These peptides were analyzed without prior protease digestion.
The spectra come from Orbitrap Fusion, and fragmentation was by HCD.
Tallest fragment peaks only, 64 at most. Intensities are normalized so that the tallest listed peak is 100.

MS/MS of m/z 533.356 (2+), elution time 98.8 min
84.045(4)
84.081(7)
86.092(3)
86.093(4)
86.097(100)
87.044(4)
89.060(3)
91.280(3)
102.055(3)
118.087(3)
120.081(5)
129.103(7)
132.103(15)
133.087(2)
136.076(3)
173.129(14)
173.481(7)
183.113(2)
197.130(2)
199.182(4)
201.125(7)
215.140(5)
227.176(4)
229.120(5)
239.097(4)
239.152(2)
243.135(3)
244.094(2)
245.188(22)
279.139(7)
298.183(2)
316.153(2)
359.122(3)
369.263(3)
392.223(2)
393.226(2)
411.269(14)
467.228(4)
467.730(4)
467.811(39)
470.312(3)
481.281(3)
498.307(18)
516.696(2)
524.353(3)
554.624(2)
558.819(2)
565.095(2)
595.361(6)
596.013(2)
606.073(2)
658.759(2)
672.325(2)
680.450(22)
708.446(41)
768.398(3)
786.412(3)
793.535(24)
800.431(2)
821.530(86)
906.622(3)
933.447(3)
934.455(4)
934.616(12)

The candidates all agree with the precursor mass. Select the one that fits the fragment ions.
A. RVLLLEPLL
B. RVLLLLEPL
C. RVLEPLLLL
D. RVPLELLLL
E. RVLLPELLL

Pick C, RVLEPLLLL.

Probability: 0.98
Peak identities:
132.103,y1
245.188,y2
369.263,b3
498.307,b4
595.361,b5
298.183,b5^2+
708.446,b6
821.530,b7
411.269,b7^2+
934.616,b8
467.811,b8^2+
227.176,y2-H2O
239.152,b2-NH3
481.281,b4-NH3
470.312,a4
680.450,a6
793.535,a7
906.622,a8
524.353,precursor-H2O^2+
215.140,internal LE-CO
243.135,internal LE
84.045,immonium E-H2O
86.097,immonium L/I
102.055,immonium E